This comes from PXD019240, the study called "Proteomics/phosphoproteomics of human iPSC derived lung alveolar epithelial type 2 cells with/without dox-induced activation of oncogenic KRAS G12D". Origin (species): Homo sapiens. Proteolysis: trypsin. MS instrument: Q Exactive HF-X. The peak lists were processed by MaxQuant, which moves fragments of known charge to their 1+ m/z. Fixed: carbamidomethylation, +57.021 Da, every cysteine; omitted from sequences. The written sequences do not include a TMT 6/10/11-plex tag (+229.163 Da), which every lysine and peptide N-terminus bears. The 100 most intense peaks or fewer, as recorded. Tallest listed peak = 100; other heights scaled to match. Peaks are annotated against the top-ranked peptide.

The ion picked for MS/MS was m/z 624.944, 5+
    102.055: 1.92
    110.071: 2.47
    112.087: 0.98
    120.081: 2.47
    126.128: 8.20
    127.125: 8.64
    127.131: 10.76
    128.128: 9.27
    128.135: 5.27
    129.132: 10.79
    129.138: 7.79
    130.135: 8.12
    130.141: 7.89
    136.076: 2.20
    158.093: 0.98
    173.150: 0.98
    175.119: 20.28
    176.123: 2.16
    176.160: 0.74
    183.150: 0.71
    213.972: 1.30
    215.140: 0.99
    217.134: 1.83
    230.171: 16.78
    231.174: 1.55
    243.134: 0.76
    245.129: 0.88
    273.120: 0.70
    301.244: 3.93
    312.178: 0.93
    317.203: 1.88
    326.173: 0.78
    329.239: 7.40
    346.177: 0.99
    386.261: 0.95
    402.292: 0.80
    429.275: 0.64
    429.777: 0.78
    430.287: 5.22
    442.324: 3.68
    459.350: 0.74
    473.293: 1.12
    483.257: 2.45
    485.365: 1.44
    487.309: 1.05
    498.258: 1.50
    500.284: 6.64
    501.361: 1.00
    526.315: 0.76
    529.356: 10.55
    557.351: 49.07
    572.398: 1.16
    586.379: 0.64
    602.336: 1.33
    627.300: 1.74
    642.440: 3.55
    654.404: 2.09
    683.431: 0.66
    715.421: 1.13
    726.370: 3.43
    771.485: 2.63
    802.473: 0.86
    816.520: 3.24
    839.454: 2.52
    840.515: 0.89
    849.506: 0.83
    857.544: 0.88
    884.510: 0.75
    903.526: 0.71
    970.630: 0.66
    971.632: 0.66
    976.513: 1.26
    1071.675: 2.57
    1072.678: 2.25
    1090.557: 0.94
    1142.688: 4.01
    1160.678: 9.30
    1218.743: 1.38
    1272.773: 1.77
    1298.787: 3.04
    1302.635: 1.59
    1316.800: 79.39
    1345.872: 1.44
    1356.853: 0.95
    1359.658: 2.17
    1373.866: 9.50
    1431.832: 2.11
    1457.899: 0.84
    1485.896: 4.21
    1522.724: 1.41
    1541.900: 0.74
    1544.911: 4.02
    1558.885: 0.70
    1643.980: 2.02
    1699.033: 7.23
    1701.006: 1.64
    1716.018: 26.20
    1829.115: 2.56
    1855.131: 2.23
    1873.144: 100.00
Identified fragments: y1 175.119; intact tag 230.171; tag reporter 129.132; tag reporter 127.131; b3 529.356; tag reporter 128.128; tag reporter 127.125; tag reporter 126.128; tag reporter 130.135; tag reporter 130.141; tag reporter 129.138; tag reporter 128.135; b2 430.287; b9 1485.896; b4 642.440; y5 726.370; b5 771.485; y6 839.454; H immonium 110.071; Y immonium 136.076; y11 1359.658; y1 isotope 176.123; E immonium 102.055; b1 317.203; y4 627.300; y10 1302.635; intact tag isotope 231.174; y3 498.258; y12 1522.724; y7 976.513; a3 501.361; R-17 immonium 112.087; y1-17 158.093; b8 1356.853; y8 1090.557; y2 312.178; a9 1457.899; a2 402.292; y7^3 326.173
Sequences that fit:
- SLVIELDKELYGPDNHLVEWHR: 99%
PTMs: only the fixed ones; Formula: C137[13C]8H224N34[15N]2O40; Calculated mass: 3119.6810 Da; Explained intensity: 32%; From protein: SWI/SNF-related matrix-associated actin-dependent regulator of chromatin subfamily D member 2 (SMARCD2, Q92925); Protein positions: 255-276; Species: Homo sapiens; Measured neutral mass: 3119.684 Da; Order not fixed by the main ion series: L6-K8, P13-D14